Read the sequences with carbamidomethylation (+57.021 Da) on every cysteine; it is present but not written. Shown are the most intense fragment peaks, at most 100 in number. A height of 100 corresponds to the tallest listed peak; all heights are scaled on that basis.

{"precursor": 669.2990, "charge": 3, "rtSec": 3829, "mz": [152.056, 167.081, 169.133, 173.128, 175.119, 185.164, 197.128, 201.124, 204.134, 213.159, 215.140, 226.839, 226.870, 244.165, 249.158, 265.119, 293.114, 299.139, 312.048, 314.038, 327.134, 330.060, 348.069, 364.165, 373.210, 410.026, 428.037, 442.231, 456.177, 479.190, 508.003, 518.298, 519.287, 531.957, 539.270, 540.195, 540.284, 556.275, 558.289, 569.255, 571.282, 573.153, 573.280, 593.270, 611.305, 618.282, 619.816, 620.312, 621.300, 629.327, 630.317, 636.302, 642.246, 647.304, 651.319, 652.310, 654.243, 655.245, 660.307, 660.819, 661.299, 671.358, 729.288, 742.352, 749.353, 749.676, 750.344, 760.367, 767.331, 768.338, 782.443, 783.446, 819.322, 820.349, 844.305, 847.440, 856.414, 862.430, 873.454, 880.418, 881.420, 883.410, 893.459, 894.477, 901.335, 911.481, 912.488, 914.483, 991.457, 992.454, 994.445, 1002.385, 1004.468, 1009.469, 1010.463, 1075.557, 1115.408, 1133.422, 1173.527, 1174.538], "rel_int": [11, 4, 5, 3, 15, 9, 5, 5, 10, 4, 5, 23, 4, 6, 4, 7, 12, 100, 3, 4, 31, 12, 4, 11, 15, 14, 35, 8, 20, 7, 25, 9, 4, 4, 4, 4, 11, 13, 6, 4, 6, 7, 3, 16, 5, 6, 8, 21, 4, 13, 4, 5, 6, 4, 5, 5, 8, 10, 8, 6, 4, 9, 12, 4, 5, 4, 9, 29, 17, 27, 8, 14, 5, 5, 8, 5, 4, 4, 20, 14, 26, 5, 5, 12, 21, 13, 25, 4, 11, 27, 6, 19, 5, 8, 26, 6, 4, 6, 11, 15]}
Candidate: KQSVDAMLMTGDSYDCGK
Match probability: 90%
Mods: only the fixed ones
Chemical formula: C81H132N22O31S3
Error: +8.0 ppm
Explained intensity: 15%
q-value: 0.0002
Protein match: UTP--glucose-1-phosphate uridylyltransferase (galF, P0AAB7)
Position in protein: 248-265
Taxon: Escherichia coli
Precursor neutral mass: 2004.875 Da
Peak labels:
- 204.134: y2
- 364.165: y3
- 479.190: y4
- 558.289: b5
- 629.327: b6
- 729.288: y6
- 742.352: b7-H2O
- 760.367: b7
- 873.454: b8
- 901.335: y8
- 1002.385: y9
- 1115.408: y10-H2O
- 1133.422: y10

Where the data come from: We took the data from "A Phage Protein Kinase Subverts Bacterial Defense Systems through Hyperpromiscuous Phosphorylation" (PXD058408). organism=Escherichia coli. Sample conditions: material: cells. Enzyme: trypsin. The fragmentation method was HCD.